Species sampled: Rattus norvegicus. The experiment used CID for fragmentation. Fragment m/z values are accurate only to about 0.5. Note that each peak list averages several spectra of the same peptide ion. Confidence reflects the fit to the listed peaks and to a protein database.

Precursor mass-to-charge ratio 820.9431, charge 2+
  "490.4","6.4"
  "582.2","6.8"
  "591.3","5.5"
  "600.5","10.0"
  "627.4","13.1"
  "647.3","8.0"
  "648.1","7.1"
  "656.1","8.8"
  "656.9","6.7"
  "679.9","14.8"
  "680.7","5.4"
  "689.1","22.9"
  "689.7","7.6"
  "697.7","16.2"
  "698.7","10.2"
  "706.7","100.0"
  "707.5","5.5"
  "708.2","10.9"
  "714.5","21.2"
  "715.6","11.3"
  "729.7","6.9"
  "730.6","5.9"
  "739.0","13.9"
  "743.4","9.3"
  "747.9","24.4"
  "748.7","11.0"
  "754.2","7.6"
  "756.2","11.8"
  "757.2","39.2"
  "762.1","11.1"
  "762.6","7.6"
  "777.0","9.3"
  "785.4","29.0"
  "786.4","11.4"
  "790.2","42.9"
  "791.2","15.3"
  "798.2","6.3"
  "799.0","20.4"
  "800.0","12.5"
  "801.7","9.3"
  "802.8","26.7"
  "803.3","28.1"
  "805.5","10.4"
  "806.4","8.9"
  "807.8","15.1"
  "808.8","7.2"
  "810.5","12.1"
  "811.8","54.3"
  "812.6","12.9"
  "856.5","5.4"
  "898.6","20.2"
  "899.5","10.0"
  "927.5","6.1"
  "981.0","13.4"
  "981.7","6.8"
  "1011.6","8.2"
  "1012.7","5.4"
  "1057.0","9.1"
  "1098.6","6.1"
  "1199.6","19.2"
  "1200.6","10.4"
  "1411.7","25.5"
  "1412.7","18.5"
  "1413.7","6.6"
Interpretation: KTPDTSLLASHMLAR 99%
Modifications: none | Elemental formula: C70H121N21O22S | Monoisotopic mass: 1639.8716 Da | Share of listed intensity explained: 47% | Protein's organism: Rattus norvegicus
Fragment assignments:
  490.4 y4
  591.3 y11-H2O++
  600.5 y11++
  627.4 y5
  706.7 y13++
  714.5 y6
  715.6 y6 iso1
  743.4 b7
  757.2 y14++
  785.4 y7
  786.4 y7 iso1
  811.8 precursor-H2O++
  856.5 b8
  898.6 y8
  899.5 y8 iso1
  927.5 b9
  1011.6 y9
  1012.7 y9 iso1
  1098.6 y10
  1199.6 y11
  1200.6 y11 iso1
  1411.7 y13
  1412.7 y13 iso1